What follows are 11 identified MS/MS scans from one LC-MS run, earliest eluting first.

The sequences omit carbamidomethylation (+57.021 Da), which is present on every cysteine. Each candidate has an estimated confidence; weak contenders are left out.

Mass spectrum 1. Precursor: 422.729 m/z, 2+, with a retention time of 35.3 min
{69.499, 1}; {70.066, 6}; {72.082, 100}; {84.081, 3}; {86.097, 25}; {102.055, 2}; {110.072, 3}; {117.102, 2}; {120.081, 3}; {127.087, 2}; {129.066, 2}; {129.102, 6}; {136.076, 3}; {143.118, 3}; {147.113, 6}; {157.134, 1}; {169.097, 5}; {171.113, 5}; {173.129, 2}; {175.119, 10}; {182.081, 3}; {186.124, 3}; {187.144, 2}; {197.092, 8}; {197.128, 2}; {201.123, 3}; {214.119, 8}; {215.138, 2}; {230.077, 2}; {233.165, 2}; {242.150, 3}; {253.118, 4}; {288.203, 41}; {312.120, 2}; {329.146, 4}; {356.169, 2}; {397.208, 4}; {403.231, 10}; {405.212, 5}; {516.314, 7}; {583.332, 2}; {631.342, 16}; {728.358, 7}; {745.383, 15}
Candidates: {"VNDLDIR": "99%"}
Formula: C35H61N11O13
Theoretical neutral mass: 843.4450 Da
Intensity explained: 75%
Residues the ladder does not order: none
Fragment ions: 72.082 = imm V | 86.097 = imm L/I | 175.119 = y1 | 186.124 = a2 | 197.092 = b2-NH3 | 214.119 = b2 | 230.077 = int. ND | 288.203 = y2 | 312.120 = b3-NH3 | 329.146 = b3 | 403.231 = y3 | 516.314 = y4 | 631.342 = y5 | 728.358 = y6-NH3 | 745.383 = y6

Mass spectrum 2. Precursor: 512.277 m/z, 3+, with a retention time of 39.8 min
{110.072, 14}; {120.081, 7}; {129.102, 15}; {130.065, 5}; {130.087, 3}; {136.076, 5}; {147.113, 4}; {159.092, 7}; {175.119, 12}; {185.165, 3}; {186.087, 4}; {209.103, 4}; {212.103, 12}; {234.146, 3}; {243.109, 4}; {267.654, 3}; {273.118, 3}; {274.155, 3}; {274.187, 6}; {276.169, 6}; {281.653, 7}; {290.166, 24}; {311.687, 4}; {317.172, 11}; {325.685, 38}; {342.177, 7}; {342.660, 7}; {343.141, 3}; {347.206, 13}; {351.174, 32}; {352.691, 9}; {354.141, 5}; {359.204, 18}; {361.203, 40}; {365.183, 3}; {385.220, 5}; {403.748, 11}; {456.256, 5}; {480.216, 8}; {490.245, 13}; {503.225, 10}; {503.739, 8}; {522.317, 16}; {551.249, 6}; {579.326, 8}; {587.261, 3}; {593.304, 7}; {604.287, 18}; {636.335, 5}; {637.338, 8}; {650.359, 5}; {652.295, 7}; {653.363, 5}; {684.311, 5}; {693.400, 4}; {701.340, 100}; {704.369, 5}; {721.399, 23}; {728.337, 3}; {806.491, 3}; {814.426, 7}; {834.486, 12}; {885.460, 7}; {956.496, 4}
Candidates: {"KIEAHAAIPNMPSR": "99%"}
Formula: C66H111N21O19S
Theoretical neutral mass: 1533.8086 Da
Intensity explained: 70%
Residues the ladder does not order: K1-H5
Fragment ions: 110.072 = imm H | 175.119 = y1 | 209.103 = int. AH | 212.103 = int. PN | 281.653 = b5-NH3²⁺ | 290.166 = b5²⁺ | 317.172 = b6-NH3²⁺ | 325.685 = b6²⁺ | 342.177 = y3-NH3 | 342.660 = y6-NH3²⁺ | 343.141 = int. PNM | 351.174 = y6²⁺ | 352.691 = b7-NH3²⁺ | 359.204 = y3 | 361.203 = b7²⁺ | 490.245 = y4 | 579.326 = b5 | 587.261 = y5-NH3 | 604.287 = y5 | 637.338 = b12²⁺ | 650.359 = b6 | 684.311 = y6-NH3 | 693.400 = a7 | 701.340 = y6 | 704.369 = b7-NH3 | 721.399 = b7 | 806.491 = a8 | 814.426 = y7 | 834.486 = b8 | 885.460 = y8 | 956.496 = y9

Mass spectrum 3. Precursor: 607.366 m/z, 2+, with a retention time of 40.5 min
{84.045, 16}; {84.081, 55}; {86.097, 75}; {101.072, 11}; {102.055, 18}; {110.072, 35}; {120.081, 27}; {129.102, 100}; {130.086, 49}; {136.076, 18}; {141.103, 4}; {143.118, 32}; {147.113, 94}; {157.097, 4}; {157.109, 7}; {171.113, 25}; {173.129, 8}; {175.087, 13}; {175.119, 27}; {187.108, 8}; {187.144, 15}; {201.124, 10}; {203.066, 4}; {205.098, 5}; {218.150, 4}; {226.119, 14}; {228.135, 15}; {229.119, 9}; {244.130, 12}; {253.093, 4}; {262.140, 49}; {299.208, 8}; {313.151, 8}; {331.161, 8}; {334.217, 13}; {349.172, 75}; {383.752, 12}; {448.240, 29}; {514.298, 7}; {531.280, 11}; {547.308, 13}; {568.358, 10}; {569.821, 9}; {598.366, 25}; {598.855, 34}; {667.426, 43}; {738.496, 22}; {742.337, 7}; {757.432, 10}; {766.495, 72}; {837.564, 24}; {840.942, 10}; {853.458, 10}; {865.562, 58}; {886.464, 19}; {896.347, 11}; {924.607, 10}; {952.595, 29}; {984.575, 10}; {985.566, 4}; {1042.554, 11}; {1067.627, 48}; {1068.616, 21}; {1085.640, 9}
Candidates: {"RILQGVVVSDK": "99%"}
Formula: C53H96N16O16
Theoretical neutral mass: 1212.7190 Da
Intensity explained: 68%
Protein: Small ribosomal subunit protein uS17 (rpsQ, A0A3G8M8H5)
Residues the ladder does not order: R1-G5
Fragment ions: 84.045 = imm Q-NH3 | 84.081 = imm K-NH3 | 86.097 = imm L/I | 101.072 = imm Q | 129.102 = y1-H2O | 130.086 = y1-NH3 | 147.113 = y1 | 157.097 = int. GV | 187.108 = int. VS | 203.066 = int. SD | 244.130 = y2-H2O | 262.140 = y2 | 331.161 = y3-H2O | 334.217 = b6²⁺ | 349.172 = y3 | 383.752 = b7²⁺ | 448.240 = y4 | 547.308 = y5 | 568.358 = b5 | 598.366 = precursor-H2O²⁺ | 598.855 = precursor-NH3²⁺ | 667.426 = b6 | 738.496 = a7 | 766.495 = b7 | 837.564 = a8 | 865.562 = b8 | 952.595 = b9 | 1067.627 = b10

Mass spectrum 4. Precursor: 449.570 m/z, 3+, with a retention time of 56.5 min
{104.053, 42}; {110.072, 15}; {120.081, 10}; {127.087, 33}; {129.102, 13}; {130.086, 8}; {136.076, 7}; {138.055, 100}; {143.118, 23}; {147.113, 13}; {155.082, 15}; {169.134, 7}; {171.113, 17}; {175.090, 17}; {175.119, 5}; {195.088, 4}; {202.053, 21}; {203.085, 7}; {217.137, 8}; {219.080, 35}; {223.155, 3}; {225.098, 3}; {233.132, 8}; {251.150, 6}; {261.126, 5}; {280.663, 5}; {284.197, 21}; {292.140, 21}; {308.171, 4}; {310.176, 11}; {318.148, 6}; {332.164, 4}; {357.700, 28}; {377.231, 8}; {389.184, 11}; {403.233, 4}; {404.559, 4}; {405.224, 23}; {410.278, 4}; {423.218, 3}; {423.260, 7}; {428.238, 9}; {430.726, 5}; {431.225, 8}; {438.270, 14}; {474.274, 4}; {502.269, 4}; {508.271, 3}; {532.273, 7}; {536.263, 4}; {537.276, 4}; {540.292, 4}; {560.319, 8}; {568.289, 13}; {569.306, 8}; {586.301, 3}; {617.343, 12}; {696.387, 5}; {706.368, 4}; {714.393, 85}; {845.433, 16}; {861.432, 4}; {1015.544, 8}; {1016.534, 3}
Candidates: {"AM[+15.9949]LGIMPGHIYK": "99%"}
Formula: C61H99N15O15S2
Theoretical neutral mass: 1345.6886 Da
Intensity explained: 57%
Protein: Succinate--CoA ligase [ADP-forming] subunit alpha (sucD, A0ABX6EIT5)
Residues the ladder does not order: A1-M2
Fragment ions: 104.053 = imm M | 110.072 = imm H | 129.102 = y1-H2O | 130.086 = y1-NH3 | 136.076 = imm Y | 147.113 = y1 | 155.082 = b2-CH4SO | 219.080 = b2 | 280.663 = y4²⁺ | 284.197 = int. LGI | 292.140 = int. PGH | 308.171 = int. GHI | 310.176 = y2 | 318.148 = int. M[+15.9949]LG | 332.164 = b3 | 357.700 = y6²⁺ | 389.184 = b4 | 405.224 = int. PGHI | 423.218 = y7²⁺ | 423.260 = y3 | 428.238 = precursor-CH4SO³⁺ | 438.270 = b5-CH4SO | 474.274 = a5 | 502.269 = b5 | 508.271 = y9²⁺ | 560.319 = y4 | 568.289 = int. PGHIY | 617.343 = y5 | 714.393 = y6 | 845.433 = y7 | 1015.544 = y9

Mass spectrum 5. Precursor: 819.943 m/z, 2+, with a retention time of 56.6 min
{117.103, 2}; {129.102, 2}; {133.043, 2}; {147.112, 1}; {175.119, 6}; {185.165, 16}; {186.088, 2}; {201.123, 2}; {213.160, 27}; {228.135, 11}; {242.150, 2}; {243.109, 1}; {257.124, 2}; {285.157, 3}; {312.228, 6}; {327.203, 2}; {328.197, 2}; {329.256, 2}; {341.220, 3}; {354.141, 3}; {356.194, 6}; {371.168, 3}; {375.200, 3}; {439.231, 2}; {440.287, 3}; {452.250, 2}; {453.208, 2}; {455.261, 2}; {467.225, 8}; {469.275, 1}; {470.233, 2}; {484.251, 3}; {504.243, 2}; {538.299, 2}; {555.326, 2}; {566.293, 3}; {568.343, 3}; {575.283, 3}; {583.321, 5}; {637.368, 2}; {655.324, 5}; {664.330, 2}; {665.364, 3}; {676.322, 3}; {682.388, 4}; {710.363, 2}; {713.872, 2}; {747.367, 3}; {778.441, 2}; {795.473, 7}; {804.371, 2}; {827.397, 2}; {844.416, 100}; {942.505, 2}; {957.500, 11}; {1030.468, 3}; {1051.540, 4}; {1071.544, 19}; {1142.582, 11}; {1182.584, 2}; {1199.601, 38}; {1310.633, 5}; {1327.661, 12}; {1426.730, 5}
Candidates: {"LVVQGANIPATAEAER": "99%"}
Formula: C70H119N21O24
Theoretical neutral mass: 1637.8737 Da
Intensity explained: 82%
Protein: Glutamate dehydrogenase (EHO51_11165, A0A3G8M5K5)
Residues the ladder does not order: L1-V2, A14-E15
Fragment ions: 175.119 = y1 | 185.165 = a2 | 186.088 = int. QG | 213.160 = b2 | 228.135 = int. VQ | 243.109 = int. GAN | 257.124 = int. QGA | 285.157 = int. VQG | 312.228 = b3 | 327.203 = int. VVQ | 356.194 = int. VQGA | 371.168 = int. QGAN | 375.200 = y3 | 440.287 = b4 | 504.243 = y4 | 568.343 = b6 | 575.283 = y5 | 655.324 = y13-H2O²⁺ | 664.330 = y13²⁺ | 665.364 = b7-NH3 | 676.322 = y6 | 682.388 = b7 | 713.872 = y14²⁺ | 747.367 = y7 | 778.441 = b8-NH3 | 795.473 = b8 | 827.397 = y8-NH3 | 844.416 = y8 | 957.500 = y9 | 1071.544 = y10 | 1142.582 = y11 | 1182.584 = y12-NH3 | 1199.601 = y12 | 1310.633 = y13-NH3 | 1327.661 = y13 | 1426.730 = y14

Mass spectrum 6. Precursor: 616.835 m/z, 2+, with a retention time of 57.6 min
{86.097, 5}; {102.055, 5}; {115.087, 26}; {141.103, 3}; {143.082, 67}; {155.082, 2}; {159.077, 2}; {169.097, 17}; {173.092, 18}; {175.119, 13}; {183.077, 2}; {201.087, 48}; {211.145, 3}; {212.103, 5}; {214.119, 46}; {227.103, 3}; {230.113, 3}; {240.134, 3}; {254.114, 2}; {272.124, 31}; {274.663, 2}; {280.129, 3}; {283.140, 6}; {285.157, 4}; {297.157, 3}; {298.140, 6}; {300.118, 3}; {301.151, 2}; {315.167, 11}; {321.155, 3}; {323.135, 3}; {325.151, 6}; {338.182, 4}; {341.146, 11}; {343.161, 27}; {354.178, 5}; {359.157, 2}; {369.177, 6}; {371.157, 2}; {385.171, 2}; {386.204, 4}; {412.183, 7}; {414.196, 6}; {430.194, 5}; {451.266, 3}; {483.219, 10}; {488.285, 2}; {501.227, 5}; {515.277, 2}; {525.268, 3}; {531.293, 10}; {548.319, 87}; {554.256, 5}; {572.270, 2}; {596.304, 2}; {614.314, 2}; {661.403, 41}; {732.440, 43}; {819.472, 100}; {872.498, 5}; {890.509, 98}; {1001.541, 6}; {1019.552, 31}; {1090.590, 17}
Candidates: {"AAAEASALPLYR": "99%"}
Formula: C55H89N15O17
Theoretical neutral mass: 1231.6561 Da
Intensity explained: 88%
Protein: Enolase (eno, A0A3G8M187)
Residues the ladder does not order: none
Fragment ions: 86.097 = imm L/I | 102.055 = imm E | 115.087 = a2 | 143.082 = b2 | 159.077 = int. AS | 173.092 = int. AE-CO | 175.119 = y1 | 183.077 = int. AE-H2O | 201.087 = int. AE | 211.145 = int. LP | 212.103 = int. ASA-H2O | 214.119 = b3 | 230.113 = int. ASA | 254.114 = int. AAE-H2O | 272.124 = int. AAE | 315.167 = a4 | 321.155 = y2-NH3 | 325.151 = b4-H2O | 338.182 = y2 | 343.161 = b4 | 359.157 = int. AEAS | 386.204 = a5 | 414.196 = b5 | 451.266 = y3 | 483.219 = b6-H2O | 501.227 = b6 | 531.293 = y4-NH3 | 548.319 = y4 | 554.256 = b7-H2O | 572.270 = b7 | 661.403 = y5 | 732.440 = y6 | 819.472 = y7 | 872.498 = y8-H2O | 890.509 = y8 | 1001.541 = y9-H2O | 1019.552 = y9 | 1090.590 = y10

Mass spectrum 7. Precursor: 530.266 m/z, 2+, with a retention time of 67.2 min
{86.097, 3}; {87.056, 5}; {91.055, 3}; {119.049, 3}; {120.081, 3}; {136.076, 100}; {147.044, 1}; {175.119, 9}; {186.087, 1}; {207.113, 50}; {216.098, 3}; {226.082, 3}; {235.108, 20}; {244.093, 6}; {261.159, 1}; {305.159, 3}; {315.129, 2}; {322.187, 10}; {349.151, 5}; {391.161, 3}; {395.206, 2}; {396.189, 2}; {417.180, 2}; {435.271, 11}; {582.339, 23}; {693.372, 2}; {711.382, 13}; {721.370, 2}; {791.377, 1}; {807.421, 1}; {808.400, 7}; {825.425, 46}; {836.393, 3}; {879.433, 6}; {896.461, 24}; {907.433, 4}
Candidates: {"YANEFIFR": "99%"}
Formula: C51H70N12O13
Theoretical neutral mass: 1058.5185 Da
Intensity explained: 94%
Residues the ladder does not order: none
Fragment ions: 86.097 = imm L/I | 87.056 = imm N | 120.081 = imm F | 136.076 = imm Y | 175.119 = y1 | 186.087 = int. AN | 207.113 = a2 | 216.098 = int. NE-CO | 226.082 = int. NE-H2O | 235.108 = b2 | 244.093 = int. NE | 261.159 = int. FI | 305.159 = y2-NH3 | 315.129 = int. ANE | 322.187 = y2 | 349.151 = b3 | 391.161 = int. NEF | 435.271 = y3 | 582.339 = y4 | 693.372 = y5-H2O | 711.382 = y5 | 807.421 = y6-H2O | 808.400 = y6-NH3 | 825.425 = y6 | 879.433 = y7-NH3 | 896.461 = y7

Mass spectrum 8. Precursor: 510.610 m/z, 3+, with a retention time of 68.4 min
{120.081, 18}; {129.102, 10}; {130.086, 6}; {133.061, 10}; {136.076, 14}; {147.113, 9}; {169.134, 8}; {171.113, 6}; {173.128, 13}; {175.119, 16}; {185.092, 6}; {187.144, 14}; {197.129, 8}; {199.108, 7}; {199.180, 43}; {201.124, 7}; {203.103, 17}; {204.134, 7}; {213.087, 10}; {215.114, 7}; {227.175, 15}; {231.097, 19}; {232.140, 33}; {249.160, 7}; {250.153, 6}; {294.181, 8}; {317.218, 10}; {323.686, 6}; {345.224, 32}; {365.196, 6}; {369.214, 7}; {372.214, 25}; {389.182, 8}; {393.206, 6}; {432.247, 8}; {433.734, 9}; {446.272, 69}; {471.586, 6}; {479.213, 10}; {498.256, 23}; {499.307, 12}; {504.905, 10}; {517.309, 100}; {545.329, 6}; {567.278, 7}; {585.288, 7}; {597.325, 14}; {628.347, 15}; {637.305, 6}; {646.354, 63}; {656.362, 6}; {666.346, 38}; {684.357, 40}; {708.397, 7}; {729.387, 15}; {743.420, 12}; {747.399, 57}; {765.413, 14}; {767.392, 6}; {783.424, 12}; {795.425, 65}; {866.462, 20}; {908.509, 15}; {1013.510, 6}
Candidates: {"VPTLGESVTEATIGR": "98%"}
Formula: C65H112N18O24
Theoretical neutral mass: 1528.8097 Da
Intensity explained: 64%
Residues the ladder does not order: V1-P2, T3-E6
Fragment ions: 169.134 = a2 | 171.113 = int. LG | 173.128 = int. VT-CO | 175.119 = y1 | 197.129 = b2 | 199.108 = int. PT | 201.124 = int. VT | 203.103 = int. TE-CO | 213.087 = int. TE-H2O | 215.114 = y2-NH3 | 231.097 = int. TE | 232.140 = y2 | 250.153 = y5-H2O²⁺ | 345.224 = y3 | 365.196 = y7-H2O²⁺ | 369.214 = int. PTLG | 446.272 = y4 | 498.256 = int. PTLGE | 517.309 = y5 | 585.288 = int. PTLGES | 597.325 = b6 | 628.347 = y6-H2O | 646.354 = y6 | 656.362 = a7 | 666.346 = b7-H2O | 684.357 = b7 | 729.387 = y7-H2O | 747.399 = y7 | 765.413 = b8-H2O | 783.424 = b8 | 866.462 = b9-H2O | 1013.510 = b10
Probable co-eluting peptide: ILSYIDIGK (2+), giving 147.113 = y1 | 204.134 = y2 | 227.175 = b2 | 317.218 = y3 | 432.247 = y4 | 545.329 = y5 | 708.397 = y6 | 795.425 = y7 | 908.509 = y8

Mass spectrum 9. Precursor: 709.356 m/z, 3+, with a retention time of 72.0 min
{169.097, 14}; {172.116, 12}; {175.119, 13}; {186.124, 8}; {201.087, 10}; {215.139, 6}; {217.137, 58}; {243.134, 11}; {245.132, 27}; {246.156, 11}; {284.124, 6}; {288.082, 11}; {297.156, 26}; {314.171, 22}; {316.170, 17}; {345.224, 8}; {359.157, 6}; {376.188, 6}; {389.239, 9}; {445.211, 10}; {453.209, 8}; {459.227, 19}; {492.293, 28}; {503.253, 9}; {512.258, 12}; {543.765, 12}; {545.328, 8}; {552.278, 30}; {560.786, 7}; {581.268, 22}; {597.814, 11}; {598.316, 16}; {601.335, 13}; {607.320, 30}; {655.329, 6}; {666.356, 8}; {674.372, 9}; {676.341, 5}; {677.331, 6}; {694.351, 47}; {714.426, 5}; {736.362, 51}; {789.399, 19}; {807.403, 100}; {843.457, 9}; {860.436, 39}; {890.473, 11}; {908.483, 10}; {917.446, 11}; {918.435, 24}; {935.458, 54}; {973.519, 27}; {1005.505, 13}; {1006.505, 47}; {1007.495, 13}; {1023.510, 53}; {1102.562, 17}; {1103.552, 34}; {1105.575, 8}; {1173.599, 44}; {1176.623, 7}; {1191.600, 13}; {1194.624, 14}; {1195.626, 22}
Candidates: {"LSHDQLLTDPAQAEDFVAR": "99%"}
Formula: C92H144N26O32
Theoretical neutral mass: 2125.0440 Da
Intensity explained: 62%
Residues the ladder does not order: L1-D4, L7-T8
Fragment ions: 169.097 = int. PA | 175.119 = y1 | 201.087 = int. AE | 215.139 = int. LT | 246.156 = y2 | 284.124 = int. DPA | 297.156 = int. PAQ | 345.224 = y3 | 453.209 = b4 | 459.227 = y8-H2O²⁺ | 492.293 = y4 | 503.253 = b9-H2O²⁺ | 512.258 = b9²⁺ | 543.765 = y10-NH3²⁺ | 552.278 = y10²⁺ | 560.786 = b10²⁺ | 581.268 = b5 | 607.320 = y5 | 666.356 = a6 | 676.341 = b6-H2O | 677.331 = b6-NH3 | 694.351 = b6 | 736.362 = y6 | 807.403 = y7 | 890.473 = b8-H2O | 908.483 = b8 | 917.446 = y8-H2O | 918.435 = y8-NH3 | 935.458 = y8 | 1005.505 = b9-H2O | 1023.510 = b9 | 1102.562 = b10-H2O | 1103.552 = y10 | 1173.599 = b11-H2O | 1191.600 = b11

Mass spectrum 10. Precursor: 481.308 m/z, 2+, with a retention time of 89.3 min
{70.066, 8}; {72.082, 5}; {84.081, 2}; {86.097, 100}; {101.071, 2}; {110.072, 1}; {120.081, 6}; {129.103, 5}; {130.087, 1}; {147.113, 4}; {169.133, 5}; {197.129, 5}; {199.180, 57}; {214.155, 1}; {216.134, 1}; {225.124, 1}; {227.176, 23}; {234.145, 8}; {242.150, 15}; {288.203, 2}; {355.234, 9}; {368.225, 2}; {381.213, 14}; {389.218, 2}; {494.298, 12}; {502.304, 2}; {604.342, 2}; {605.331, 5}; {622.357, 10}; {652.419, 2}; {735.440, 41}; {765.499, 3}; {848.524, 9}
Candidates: {"LLLQIFSK": "99%"}
Formula: C47H80N10O11
Theoretical neutral mass: 960.6008 Da
Intensity explained: 91%
Residues the ladder does not order: none
Fragment ions: 84.081 = imm K-NH3 | 86.097 = imm L/I | 101.071 = imm Q | 120.081 = imm F | 129.103 = y1-H2O | 130.087 = y1-NH3 | 147.113 = y1 | 199.180 = a2 | 214.155 = int. LQ-CO | 216.134 = y2-H2O | 227.176 = b2 | 234.145 = y2 | 242.150 = int. LQ | 355.234 = int. LLQ | 368.225 = y6²⁺ | 381.213 = y3 | 389.218 = int. QIF | 494.298 = y4 | 502.304 = int. LQIF | 604.342 = y5-H2O | 605.331 = y5-NH3 | 622.357 = y5 | 735.440 = y6 | 848.524 = y7

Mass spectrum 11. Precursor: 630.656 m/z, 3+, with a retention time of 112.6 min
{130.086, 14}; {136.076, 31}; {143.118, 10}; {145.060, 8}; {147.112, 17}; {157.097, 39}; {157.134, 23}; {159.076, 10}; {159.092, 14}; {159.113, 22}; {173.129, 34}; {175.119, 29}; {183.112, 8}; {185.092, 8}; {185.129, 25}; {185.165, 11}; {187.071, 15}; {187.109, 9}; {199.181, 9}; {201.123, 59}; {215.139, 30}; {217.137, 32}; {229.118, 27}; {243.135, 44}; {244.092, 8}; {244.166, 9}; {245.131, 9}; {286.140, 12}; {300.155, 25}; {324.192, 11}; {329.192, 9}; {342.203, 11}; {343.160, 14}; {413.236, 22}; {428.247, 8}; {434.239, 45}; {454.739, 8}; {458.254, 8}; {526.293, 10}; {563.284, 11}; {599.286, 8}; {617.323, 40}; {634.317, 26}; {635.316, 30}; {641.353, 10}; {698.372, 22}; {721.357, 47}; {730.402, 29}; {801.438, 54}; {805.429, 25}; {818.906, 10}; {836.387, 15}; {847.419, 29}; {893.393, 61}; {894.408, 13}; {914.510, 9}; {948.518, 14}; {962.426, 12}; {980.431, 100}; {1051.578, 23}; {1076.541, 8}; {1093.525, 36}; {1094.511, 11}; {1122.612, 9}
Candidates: {"GVEGIIEVLSGDSAEWTK": "99%"}
Formula: C83H132N20O30
Theoretical neutral mass: 1888.9418 Da
Intensity explained: 38%
Residues the ladder does not order: G1-V2, I5-E7, W16-T17
Fragment ions: 130.086 = y1-NH3 | 147.112 = y1 | 157.097 = b2 | 159.092 = imm W | 286.140 = b3 | 300.155 = int. EGI | 324.192 = int. IEV-H2O | 342.203 = int. IEV | 343.160 = b4 | 434.239 = y3 | 563.284 = y4 | 634.317 = y5 | 698.372 = b7 | 721.357 = y6 | 836.387 = y7 | 893.393 = y8 | 962.426 = y9-H2O | 980.431 = y9 | 1093.525 = y10

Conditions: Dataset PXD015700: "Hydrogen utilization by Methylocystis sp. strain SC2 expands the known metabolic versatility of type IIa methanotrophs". This one is from Methylocystis hydrogenophila. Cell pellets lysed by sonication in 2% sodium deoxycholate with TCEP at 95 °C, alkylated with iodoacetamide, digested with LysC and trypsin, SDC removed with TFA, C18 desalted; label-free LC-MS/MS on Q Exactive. Sample conditions: strain: SC2; material: cells. Cleavage enzyme: trypsin. The instrument was Q Exactive.